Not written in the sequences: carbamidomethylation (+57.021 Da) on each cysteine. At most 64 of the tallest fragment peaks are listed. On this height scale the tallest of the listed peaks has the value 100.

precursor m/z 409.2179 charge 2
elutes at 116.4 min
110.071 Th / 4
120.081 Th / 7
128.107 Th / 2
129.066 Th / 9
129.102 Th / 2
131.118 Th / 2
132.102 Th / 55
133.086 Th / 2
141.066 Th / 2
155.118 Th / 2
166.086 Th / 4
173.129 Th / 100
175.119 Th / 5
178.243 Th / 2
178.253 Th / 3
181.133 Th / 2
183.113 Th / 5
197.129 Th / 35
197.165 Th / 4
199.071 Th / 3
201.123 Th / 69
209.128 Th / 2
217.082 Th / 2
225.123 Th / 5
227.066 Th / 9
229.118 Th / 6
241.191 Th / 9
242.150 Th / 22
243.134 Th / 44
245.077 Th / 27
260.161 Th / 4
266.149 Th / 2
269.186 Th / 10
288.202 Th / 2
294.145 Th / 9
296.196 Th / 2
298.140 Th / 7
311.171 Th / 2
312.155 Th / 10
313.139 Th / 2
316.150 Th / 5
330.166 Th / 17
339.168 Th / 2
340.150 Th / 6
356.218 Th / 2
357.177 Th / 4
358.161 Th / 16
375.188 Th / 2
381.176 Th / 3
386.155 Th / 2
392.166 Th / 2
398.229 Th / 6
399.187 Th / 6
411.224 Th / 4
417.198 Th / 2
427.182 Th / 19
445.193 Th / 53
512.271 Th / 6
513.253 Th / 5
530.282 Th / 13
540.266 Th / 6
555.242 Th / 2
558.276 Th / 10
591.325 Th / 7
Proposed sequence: SLEDLQL (0.98)
Modified residues: none | Matched intensity: 72% | Bonds covered: 5 of 6 | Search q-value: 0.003 | Species: Homo sapiens | Termini: one end was not made by the enzyme
What each peak is:
- 132.102: y1
- 260.161: y2
- 201.123: b2
- 330.166: b3
- 445.193: b4
- 558.276: b5
- 242.150: y2-H2O
- 243.134: y2-NH3
- 356.218: y3-NH3
- 183.113: b2-H2O
- 312.155: b3-H2O
- 427.182: b4-H2O
- 540.266: b5-H2O
- 173.129: a2
- 417.198: a4
- 530.282: a5
- 217.082: internal ED-CO
- 227.066: internal ED-H2O
- 229.118: internal DL
- 245.077: internal ED
- 340.150: internal LED-H2O
- 357.177: internal DLQ
- 358.161: internal LED

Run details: The biological source of the sample is Homo sapiens. Sample details: material: intervertebral disc; extract: 4M guanidine hydrochloride extract, tryptic peptides; fraction: high pH reversed-phase fraction 2. The proteins were cleaved with trypsin. Precursors were fragmented using HCD; instrument: Orbitrap Fusion Lumos.